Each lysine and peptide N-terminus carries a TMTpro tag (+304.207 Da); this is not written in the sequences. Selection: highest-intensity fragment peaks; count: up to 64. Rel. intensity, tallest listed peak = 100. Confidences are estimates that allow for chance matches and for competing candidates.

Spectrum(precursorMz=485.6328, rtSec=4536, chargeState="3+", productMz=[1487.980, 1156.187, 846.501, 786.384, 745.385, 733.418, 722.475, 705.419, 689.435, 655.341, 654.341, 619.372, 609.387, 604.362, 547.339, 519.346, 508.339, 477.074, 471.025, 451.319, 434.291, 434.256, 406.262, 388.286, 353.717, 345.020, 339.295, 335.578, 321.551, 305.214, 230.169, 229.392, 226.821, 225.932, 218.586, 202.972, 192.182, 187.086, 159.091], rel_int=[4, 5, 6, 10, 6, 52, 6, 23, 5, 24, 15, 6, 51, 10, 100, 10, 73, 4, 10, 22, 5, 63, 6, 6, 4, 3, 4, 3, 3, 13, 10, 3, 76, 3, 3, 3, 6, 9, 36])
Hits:
* ELWLTGK (99%)
Calculated mass: 1453.8790 Da
Mass error: -1.7 ppm
Intensity explained: 67%
Bonds covered: 6 of 6
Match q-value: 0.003
Order not fixed by the main ion series: none
Fragment ions:
imm(W): 159.091
whole tag: 305.214
a1: 406.262
b1: 434.256
y1-NH3: 434.291
y1: 451.319
y2: 508.339
a2: 519.346
b2: 547.339
y3: 609.387
a3: 705.419
y4: 722.475
b3: 733.418
b4: 846.501

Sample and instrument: Peptides were produced with trypsin as the protease. Measurements were performed with Orbitrap Fusion Lumos as the instrument.